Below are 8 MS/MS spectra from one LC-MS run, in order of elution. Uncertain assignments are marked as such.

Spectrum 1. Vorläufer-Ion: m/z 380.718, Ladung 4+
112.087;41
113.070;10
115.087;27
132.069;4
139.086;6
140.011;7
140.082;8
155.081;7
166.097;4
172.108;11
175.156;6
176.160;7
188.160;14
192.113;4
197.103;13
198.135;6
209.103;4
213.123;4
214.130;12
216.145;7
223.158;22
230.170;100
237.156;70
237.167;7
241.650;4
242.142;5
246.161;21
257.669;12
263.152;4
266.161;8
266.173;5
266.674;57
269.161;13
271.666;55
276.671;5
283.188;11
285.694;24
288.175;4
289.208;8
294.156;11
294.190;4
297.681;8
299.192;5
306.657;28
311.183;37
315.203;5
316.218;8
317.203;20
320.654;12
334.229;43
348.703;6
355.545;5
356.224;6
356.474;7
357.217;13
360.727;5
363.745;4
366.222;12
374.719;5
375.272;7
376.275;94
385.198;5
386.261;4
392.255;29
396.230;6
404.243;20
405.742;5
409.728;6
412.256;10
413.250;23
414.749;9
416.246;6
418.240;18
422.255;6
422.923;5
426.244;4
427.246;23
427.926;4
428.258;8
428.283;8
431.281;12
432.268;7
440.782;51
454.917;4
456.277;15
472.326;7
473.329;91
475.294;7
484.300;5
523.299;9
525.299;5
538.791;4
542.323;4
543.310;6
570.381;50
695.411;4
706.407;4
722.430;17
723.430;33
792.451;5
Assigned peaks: 376.275 = y1 +K[+229.1629], 473.329 = y2 +P, 237.167 = y2^2, 570.381 = y3 +P, 285.694 = y3^2, 363.745 = y4^2 +R, 392.255 = y5^2 +G, 440.782 = y6^2 +P, 294.190 = y6^3, 317.203 = b1 +[+229.1629]-S, 237.156 = b2^2 +R, 320.654 = b3^2 +S[+79.9663], 432.268 = y6-NH3^2, 475.294 = y7-H3PO4^2, 456.277 = b2-NH3, 542.323 = b3-H3PO4, 271.666 = b3-H3PO4^2, 348.703 = b5-H3PO4^2, 289.208 = a1, 356.224 = precursor-H3PO4^4, 311.183 = int(PGR), 112.087 = imm R-NH3, 230.170 = cleaved tag, 356.474 = precursor-H3PO4^4 iso1
Matches:
  [+229.1629]-SRS[+79.9663]PGRPPK[+229.1629] (secure)
Calculated monoisotopic mass: 1518.8438 Da | Bond coverage: 8 of 8 | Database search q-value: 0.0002 | Protein's organism: Homo sapiens

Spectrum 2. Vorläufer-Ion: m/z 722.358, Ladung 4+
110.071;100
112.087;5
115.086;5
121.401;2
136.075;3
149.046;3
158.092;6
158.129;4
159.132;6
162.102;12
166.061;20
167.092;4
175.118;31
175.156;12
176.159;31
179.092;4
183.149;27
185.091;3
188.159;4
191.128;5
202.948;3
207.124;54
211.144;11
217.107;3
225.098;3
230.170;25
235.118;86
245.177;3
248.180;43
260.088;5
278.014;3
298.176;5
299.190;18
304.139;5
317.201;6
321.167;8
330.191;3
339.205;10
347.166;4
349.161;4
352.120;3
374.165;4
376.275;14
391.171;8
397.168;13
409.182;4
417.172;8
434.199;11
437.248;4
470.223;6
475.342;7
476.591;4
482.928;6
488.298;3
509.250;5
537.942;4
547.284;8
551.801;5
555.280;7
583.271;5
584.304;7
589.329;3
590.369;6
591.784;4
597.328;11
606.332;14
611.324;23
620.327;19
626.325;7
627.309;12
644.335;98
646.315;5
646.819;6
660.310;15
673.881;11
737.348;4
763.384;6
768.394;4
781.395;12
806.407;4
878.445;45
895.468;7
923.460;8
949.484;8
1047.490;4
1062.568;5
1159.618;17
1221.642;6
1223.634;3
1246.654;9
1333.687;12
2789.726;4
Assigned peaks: 175.118 = y1 +R, 347.166 = y3 +GD, 434.199 = y4 +S, 547.284 = y5 +I, 644.335 = y6 +P, 781.395 = y7 +H, 878.445 = y8 +P, 949.484 = y9 +A, 1062.568 = y10 +L, 1159.618 = y11 +P, 1246.654 = y12 +S, 1333.687 = y13 +S, 397.168 = b1 +[+229.1629]-S[+79.9663], 737.348 = b4 +PSR, 591.784 = b9^2, 660.310 = b10^2 +H, 158.092 = y1-NH3, 417.172 = y4-NH3, 626.325 = y6-H2O, 627.309 = y6-NH3, 763.384 = y7-H2O, 437.248 = b6-H3PO4^2, 583.271 = b9-NH3^2, 1221.642 = b10-H3PO4, 611.324 = b10-H3PO4^2, 183.149 = int(PL-CO), 185.091 = int(PS), 207.124 = int(PH-CO), 211.144 = int(PL), 225.098 = int(HS), 235.118 = int(PH), 260.088 = int(SGD), 298.176 = int(SPL), 349.161 = int(HPGG), 409.182 = int(PHSS), 470.223 = int(PISGD), 110.071 = imm H, 112.087 = imm R-NH3, 230.170 = cleaved tag
Matches:
  [+229.1629]-S[+79.9663]PSRPHPGGHPHSSPLAPHPISGDR (probable)
Calculated monoisotopic mass: 2885.4038 Da | Bond coverage: 16 of 24 | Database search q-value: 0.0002 | Protein's organism: Homo sapiens

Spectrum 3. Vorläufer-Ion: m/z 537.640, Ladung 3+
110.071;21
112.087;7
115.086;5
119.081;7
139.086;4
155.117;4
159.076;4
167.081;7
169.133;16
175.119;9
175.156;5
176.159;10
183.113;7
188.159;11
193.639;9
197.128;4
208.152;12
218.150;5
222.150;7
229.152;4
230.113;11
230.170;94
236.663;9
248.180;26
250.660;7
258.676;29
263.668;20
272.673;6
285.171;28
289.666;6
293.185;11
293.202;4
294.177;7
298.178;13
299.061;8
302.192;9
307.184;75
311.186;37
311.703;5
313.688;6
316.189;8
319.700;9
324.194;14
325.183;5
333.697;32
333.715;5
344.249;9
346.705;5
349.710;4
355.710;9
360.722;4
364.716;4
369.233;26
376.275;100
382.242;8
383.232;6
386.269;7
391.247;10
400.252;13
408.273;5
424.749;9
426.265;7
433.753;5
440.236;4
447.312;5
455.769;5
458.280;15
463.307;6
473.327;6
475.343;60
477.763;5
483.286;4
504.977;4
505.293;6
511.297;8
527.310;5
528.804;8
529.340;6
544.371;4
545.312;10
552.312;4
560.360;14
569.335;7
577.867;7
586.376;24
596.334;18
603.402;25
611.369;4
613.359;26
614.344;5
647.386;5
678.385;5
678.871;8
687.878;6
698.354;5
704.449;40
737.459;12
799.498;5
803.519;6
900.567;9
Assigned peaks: 376.275 = y1 +K[+229.1629], 475.343 = y2 +V, 603.402 = y3 +Q, 704.449 = y4 +T, 803.519 = y5 +V, 900.567 = y6 +P, 386.269 = b1 +[+229.1629]-R, 193.639 = b1^2, 222.150 = b2^2 +G, 272.673 = b3^2 +T, 586.376 = y3-NH3, 426.265 = b2-NH3, 527.310 = b3-NH3, 263.668 = b3-H2O^2, 613.359 = b4-H3PO4, 307.184 = b4-H3PO4^2, 355.710 = b5-H3PO4^2, 455.769 = b7-H3PO4^2, 569.335 = b9-H3PO4^2, 504.977 = precursor-H3PO4^3, 298.178 = int(PVT), 112.087 = imm R-NH3, 230.170 = cleaved tag
Matches:
  [+229.1629]-RGTS[+79.9663]PVTQVK[+229.1629] (favoured)
  [+229.1629]-RGT[+79.9663]SPVTQVK[+229.1629] (outside chance)
Protein's organism: Homo sapiens

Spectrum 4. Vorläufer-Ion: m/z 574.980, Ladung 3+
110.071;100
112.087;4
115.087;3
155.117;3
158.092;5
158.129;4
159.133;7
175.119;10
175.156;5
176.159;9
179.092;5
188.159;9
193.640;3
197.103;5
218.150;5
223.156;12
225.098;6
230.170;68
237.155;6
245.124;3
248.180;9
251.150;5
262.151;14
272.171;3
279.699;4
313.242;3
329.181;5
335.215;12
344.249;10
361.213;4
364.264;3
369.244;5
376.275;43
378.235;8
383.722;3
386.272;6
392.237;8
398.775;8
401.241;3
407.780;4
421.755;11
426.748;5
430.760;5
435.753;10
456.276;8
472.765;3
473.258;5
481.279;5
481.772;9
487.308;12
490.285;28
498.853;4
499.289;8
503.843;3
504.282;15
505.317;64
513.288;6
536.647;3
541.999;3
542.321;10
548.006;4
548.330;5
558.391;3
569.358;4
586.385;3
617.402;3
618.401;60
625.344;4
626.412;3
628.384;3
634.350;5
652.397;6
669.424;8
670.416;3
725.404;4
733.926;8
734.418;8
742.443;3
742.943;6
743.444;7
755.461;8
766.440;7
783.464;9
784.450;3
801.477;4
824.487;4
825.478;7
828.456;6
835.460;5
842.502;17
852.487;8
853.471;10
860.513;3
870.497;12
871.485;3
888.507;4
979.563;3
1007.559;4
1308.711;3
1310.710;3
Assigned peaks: 376.275 = y1 +K[+229.1629], 505.317 = y2 +E, 618.401 = y3 +L, 755.461 = y4 +H, 378.235 = y4^2, 421.755 = y5^2 +S, 386.272 = b1 +[+229.1629]-R, 193.640 = b1^2, 237.155 = b2^2 +S, 586.385 = b3 +L, 487.308 = y2-H2O, 824.487 = y5-H2O, 456.276 = b2-NH3, 569.358 = b3-NH3, 669.424 = b4-H3PO4, 335.215 = b4-H3PO4^2, 783.464 = b5-H3PO4, 392.237 = b5-H3PO4^2, 870.497 = b6-H3PO4, 435.753 = b6-H3PO4^2, 1007.559 = b7-H3PO4, 504.282 = b7-H3PO4^2, 625.344 = b9-H3PO4^2, 558.391 = a3, 542.321 = precursor-H3PO4^3, 197.103 = int(SH-CO), 223.156 = int(HL-CO), 225.098 = int(SH), 251.150 = int(HL), 110.071 = imm H, 112.087 = imm R-NH3, 230.170 = cleaved tag
Matches:
  [+229.1629]-RSLT[+79.9663]NSHLEK[+229.1629] (uncertain)
  [+229.1629]-RSLTNS[+79.9663]HLEK[+229.1629] (outside chance)
Protein's organism: Homo sapiens

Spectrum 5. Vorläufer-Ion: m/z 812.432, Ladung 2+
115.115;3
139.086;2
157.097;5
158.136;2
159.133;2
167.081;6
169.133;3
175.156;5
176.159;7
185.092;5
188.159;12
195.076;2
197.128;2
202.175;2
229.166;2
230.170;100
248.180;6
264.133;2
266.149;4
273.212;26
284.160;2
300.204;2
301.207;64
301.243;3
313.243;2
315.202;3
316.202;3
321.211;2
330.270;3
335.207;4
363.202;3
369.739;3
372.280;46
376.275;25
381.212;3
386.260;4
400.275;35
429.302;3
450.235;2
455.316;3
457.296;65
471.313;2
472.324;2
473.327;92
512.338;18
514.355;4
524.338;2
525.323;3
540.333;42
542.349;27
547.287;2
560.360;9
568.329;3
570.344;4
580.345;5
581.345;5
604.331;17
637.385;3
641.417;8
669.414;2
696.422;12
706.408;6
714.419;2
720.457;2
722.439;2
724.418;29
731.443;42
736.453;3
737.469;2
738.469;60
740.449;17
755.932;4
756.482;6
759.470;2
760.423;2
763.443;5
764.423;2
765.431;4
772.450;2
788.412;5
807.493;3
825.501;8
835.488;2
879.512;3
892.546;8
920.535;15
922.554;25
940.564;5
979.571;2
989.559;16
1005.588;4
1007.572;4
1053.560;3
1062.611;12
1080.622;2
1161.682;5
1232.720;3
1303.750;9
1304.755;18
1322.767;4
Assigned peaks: 376.275 = y1 +K[+229.1629], 473.327 = y2 +P, 301.207 = b1 +[+229.1629]-A, 400.275 = b2 +V, 457.296 = b3 +G, 604.331 = b4 +M[+15.9949], 788.412 = b6 +PS, 455.316 = y2-H2O, 542.349 = y3-H3PO4, 641.417 = y4-H3PO4, 738.469 = y5-H3PO4, 369.739 = y5-H3PO4^2, 825.501 = y6-H3PO4, 922.554 = y7-H3PO4, 540.333 = b4-CH4SO, 637.385 = b5-CH4SO, 724.418 = b6-CH4SO, 920.535 = b8-CH4SO, 1053.560 = b9-H3PO4, 273.212 = a1, 372.280 = a2, 429.302 = a3, 760.423 = a6, 763.443 = precursor-H3PO4^2, 157.097 = int(VG), 167.081 = int(PS-H2O), 169.133 = int(PV-CO), 185.092 = int(PS), 197.128 = int(PV), 266.149 = int(SPV-H2O), 284.160 = int(SPV), 381.212 = int(PSPV), 230.170 = cleaved tag
Matches:
  [+229.1629]-AVGM[+15.9949]PSPVS[+79.9663]PK[+229.1629] (secure)
Calculated monoisotopic mass: 1622.8509 Da | Bond coverage: 7 of 10 | Protein's organism: Homo sapiens

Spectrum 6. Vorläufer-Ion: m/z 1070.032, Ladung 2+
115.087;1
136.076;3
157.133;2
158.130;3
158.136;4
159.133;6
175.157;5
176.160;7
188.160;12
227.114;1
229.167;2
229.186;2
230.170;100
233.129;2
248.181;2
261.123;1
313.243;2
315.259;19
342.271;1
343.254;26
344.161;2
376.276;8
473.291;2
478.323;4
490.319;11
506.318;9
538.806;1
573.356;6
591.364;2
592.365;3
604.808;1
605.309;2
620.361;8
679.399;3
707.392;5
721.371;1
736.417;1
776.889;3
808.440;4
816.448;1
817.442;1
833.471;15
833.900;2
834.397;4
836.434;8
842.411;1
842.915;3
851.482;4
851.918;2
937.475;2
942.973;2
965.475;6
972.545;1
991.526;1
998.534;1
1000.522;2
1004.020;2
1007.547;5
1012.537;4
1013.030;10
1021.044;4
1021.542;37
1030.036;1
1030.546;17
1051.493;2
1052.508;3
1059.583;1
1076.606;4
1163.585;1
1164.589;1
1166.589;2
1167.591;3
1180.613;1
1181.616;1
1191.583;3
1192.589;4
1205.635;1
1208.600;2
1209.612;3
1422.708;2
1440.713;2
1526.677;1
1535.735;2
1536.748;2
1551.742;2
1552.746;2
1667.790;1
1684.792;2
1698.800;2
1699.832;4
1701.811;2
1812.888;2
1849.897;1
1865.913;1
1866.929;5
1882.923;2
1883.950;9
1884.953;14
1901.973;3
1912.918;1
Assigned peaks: 376.276 = y1 +K[+229.1629], 490.319 = y2 +N, 834.397 = y4 +YT[+79.9663], 343.254 = b1 +[+229.1629]-L, 506.318 = b2 +Y, 620.361 = b3 +N, 707.392 = b4 +S, 836.434 = b5 +E, 965.475 = b6 +E, 1052.508 = b7 +S, 1208.600 = b8 +R, 604.808 = b8^2, 473.291 = y2-NH3, 573.356 = y3-H3PO4, 736.417 = y4-H3PO4, 833.471 = y5-H3PO4, 1076.606 = y7-H3PO4, 538.806 = y7-H3PO4^2, 1191.583 = b8-NH3, 315.259 = a1, 478.323 = a2, 592.365 = a3, 679.399 = a4, 808.440 = a5, 1180.613 = a8, 1021.044 = precursor-H3PO4^2, 136.076 = imm Y, 230.170 = cleaved tag, 605.309 = b8^2 iso1, 1181.616 = a8 iso1, 1209.612 = b8 iso1
Matches:
  [+229.1629]-LYNSEESRPYT[+79.9663]NK[+229.1629] (secure)
Calculated monoisotopic mass: 2138.0451 Da | Bond coverage: 11 of 12 | Protein's organism: Homo sapiens

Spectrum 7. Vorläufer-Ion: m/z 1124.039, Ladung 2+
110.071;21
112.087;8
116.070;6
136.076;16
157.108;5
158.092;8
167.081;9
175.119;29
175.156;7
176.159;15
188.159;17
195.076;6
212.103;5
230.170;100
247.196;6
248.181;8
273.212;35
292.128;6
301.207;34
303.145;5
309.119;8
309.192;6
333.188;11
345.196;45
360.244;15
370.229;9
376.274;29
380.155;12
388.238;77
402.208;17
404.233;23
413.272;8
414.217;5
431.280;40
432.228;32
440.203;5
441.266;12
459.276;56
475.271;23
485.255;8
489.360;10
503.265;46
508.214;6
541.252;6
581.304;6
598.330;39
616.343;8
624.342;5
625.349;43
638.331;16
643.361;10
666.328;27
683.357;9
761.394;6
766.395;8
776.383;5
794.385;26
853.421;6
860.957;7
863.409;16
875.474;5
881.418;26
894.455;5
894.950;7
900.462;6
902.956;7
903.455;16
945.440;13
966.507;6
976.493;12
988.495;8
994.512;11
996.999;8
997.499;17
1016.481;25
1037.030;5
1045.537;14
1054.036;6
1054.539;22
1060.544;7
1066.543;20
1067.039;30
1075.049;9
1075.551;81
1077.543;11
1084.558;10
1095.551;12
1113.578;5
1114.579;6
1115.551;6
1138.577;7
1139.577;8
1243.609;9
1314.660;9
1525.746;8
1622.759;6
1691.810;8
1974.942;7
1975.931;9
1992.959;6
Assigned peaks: 175.119 = y1 +R, 333.188 = y3 +AS, 345.196 = b1 +[+229.1629]-D, 432.228 = b2 +S, 503.265 = b3 +A, 666.328 = b4 +Y, 794.385 = b5 +Q, 881.418 = b6 +S, 1095.551 = b8 +IT, 776.383 = b11^2 +HYR, 157.108 = y1-H2O, 158.092 = y1-NH3, 402.208 = y4-H3PO4, 598.330 = y6-H3PO4, 902.956 = y16-H3PO4^2, 414.217 = b2-H2O, 485.255 = b3-H2O, 863.409 = b6-H2O, 976.493 = b7-H2O, 1077.543 = b8-H2O, 404.233 = a2, 475.271 = a3, 638.331 = a4, 766.395 = a5, 853.421 = a6, 1075.049 = precursor-H3PO4^2, 110.071 = imm H, 112.087 = imm R-NH3, 136.076 = imm Y, 230.170 = cleaved tag
Matches:
  [+229.1629]-DSAYQSITHYRPVS[+79.9663]ASR (secure)
Calculated monoisotopic mass: 2246.0684 Da | Bond coverage: 10 of 16 | Protein's organism: Homo sapiens

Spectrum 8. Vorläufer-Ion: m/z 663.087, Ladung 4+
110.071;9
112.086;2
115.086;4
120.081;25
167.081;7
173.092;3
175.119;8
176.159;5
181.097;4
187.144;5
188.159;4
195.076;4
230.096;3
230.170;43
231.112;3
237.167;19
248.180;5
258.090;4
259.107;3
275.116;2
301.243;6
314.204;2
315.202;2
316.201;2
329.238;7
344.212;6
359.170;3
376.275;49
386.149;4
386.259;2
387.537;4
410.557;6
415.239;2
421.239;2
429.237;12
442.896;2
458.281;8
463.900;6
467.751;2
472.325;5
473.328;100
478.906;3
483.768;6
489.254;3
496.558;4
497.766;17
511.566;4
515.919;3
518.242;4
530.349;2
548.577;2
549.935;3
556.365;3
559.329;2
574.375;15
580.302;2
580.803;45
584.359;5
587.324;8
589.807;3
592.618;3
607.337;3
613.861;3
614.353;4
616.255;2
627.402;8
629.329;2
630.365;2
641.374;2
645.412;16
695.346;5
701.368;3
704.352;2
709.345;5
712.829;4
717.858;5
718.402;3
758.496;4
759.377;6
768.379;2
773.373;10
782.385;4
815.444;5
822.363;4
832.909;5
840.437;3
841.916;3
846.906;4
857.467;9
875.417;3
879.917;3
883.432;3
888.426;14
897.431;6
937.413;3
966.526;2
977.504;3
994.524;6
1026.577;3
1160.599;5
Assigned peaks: 376.275 = y1 +K[+229.1629], 473.328 = y2 +P, 237.167 = y2^2, 574.375 = y3 +T, 645.412 = y4 +A, 758.496 = y5 +I, 329.238 = b1 +[+229.1629]-V, 458.281 = b2 +E, 587.324 = b3 +E, 701.368 = b5 +GG, 857.467 = b6 +R, 429.237 = b6^2, 994.524 = b7 +H, 497.766 = b7^2, 822.363 = b12^2, 548.577 = b12^3, 556.365 = y3-H2O, 627.402 = y4-H2O, 314.204 = y4-H2O^2, 888.426 = y13-NH3^2, 840.437 = b6-NH3, 977.504 = b7-NH3, 489.254 = b7-NH3^2, 1160.599 = b9-H3PO4, 580.803 = b9-H3PO4^2, 629.329 = b10-H3PO4^2, 709.345 = b11-H3PO4^2, 773.373 = b12-H3PO4^2, 846.906 = b13-H3PO4^2, 897.431 = b14-H3PO4^2, 937.413 = b14-H2O^2, 301.243 = a1, 559.329 = a3, 966.526 = a7, 173.092 = int(AT), 230.096 = int(PC[+57.0215]-CO), 258.090 = int(PC[+57.0215]), 386.149 = int(PC[+57.0215]Q), 110.071 = imm H, 112.086 = imm R-NH3, 120.081 = imm F, 230.170 = cleaved tag
Matches:
  [+229.1629]-VEEGGRHPS[+79.9663]PC[+57.0215]QFTIATPK[+229.1629] (secure)
Calculated monoisotopic mass: 2648.3188 Da | Bond coverage: 12 of 18 | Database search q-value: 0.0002 | Protein's organism: Homo sapiens

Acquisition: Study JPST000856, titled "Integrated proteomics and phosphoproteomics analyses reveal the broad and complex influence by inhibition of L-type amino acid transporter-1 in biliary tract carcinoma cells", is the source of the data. This sample is of Homo sapiens origin. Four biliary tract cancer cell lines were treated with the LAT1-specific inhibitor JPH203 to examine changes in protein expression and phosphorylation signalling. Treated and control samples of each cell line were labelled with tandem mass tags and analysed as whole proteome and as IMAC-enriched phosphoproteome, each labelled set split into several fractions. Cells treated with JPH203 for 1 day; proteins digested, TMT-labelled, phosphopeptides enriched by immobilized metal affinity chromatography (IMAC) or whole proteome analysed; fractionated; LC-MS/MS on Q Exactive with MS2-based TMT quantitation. The sample: strain: KKU-100; material: biliary tract cancer cells; extract: IMAC phosphopeptide enrichment. Enzyme: trypsin. The spectra were recorded on Q Exactive.